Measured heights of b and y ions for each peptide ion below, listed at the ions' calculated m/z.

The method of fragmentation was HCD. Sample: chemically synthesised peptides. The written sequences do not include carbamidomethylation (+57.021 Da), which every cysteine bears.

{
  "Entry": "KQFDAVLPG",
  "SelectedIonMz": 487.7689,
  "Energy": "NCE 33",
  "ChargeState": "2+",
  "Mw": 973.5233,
  "moz": [173.092, 257.161, 286.176, 404.229, 519.256, 590.293, 689.362, 802.446],
  "rel_int": [999, 20, 40, 20, 30, 60, 170, 140],
  "annotation": ["y(2)", "b(2)", "y(3)", "b(3)", "b(4)", "b(5)", "b(6)", "b(7)"]
}

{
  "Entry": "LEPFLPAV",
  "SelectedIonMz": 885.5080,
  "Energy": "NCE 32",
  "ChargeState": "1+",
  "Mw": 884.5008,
  "moz": [189.123, 243.134, 286.176, 340.187, 399.260, 487.255, 600.339, 643.381, 697.392],
  "rel_int": [40, 140, 999, 140, 220, 270, 270, 160, 20],
  "annotation": ["y(2)", "b(2)", "y(3)", "b(3)", "y(4)", "b(4)", "b(5)", "y(6)", "b(6)"]
}

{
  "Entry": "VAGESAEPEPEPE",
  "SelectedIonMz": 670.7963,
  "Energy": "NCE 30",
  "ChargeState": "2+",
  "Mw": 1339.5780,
  "moz": [148.060, 171.113, 245.113, 357.177, 471.209, 515.246, 644.289, 697.304, 741.341, 870.384, 1096.479],
  "rel_int": [20, 10, 999, 20, 80, 20, 90, 40, 10, 70, 60],
  "annotation": ["y(1)", "b(2)", "y(2)", "b(4)", "y(4)", "b(6)", "b(7)", "y(6)", "b(8)", "b(9)", "b(11)"]
}

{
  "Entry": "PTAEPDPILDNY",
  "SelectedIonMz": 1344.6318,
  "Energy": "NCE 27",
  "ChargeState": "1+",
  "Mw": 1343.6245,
  "moz": [199.108, 270.145, 296.124, 399.187, 496.240, 524.235, 611.267, 708.320, 734.372, 821.404, 849.399, 934.488, 946.452, 1049.515, 1075.494, 1146.531, 1163.558, 1247.579],
  "rel_int": [30, 30, 20, 350, 60, 60, 549, 40, 999, 450, 20, 270, 779, 310, 80, 80, 110, 10],
  "annotation": ["b(2)", "b(3)", "y(2)", "b(4)", "b(5)", "y(4)", "b(6)", "b(7)", "y(6)", "b(8)", "y(7)", "b(9)", "y(8)", "b(10)", "y(9)", "y(10)", "b(11)", "y(11)"]
}

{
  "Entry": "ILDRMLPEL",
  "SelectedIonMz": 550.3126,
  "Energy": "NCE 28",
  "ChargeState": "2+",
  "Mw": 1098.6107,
  "moz": [132.102, 227.175, 261.145, 358.197, 371.718, 420.244, 471.281, 484.765, 498.303, 629.344, 742.428, 758.423, 873.450, 968.523, 986.534],
  "rel_int": [180, 40, 30, 529, 40, 110, 30, 20, 30, 120, 999, 10, 210, 380, 120],
  "annotation": ["y(1)", "b(2)", "y(2)", "y(3)", "b(6)²⁺", "b(7)²⁺", "y(4)", "b(8)²⁺", "b(4)", "b(5)", "b(6)", "y(6)", "y(7)", "b(8)", "y(8)"]
}

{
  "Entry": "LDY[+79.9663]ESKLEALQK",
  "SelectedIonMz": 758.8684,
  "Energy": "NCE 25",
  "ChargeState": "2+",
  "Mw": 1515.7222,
  "moz": [147.113, 229.118, 275.171, 388.255, 459.293, 472.148, 565.244, 588.335, 601.191, 621.786, 644.813, 685.816, 688.223, 701.419, 702.326, 816.318, 829.514, 916.546, 929.402, 1045.589, 1058.444, 1129.481, 1242.565, 1288.618, 1370.624],
  "rel_int": [250, 60, 280, 140, 410, 210, 40, 240, 210, 40, 999, 190, 40, 280, 440, 130, 100, 240, 130, 100, 310, 240, 360, 50, 220],
  "annotation": ["y(1)", "b(2)", "y(2)", "y(3)", "y(4)", "b(3)", "b(9)²⁺", "y(5)", "b(4)", "b(10)²⁺", "y(10)²⁺", "b(11)²⁺", "b(5)", "y(6)", "y(11)²⁺", "b(6)", "y(7)", "y(8)", "b(7)", "y(9)", "b(8)", "b(9)", "b(10)", "y(10)", "b(11)"]
}

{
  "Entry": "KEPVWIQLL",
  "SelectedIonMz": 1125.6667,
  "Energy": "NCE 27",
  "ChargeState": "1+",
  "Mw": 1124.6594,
  "moz": [258.145, 373.245, 454.266, 640.345, 672.408, 753.429, 868.529, 881.488, 994.572],
  "rel_int": [140, 90, 270, 460, 100, 999, 609, 589, 839],
  "annotation": ["b(2)", "y(3)", "b(4)", "b(5)", "y(5)", "b(6)", "y(7)", "b(7)", "b(8)"]
}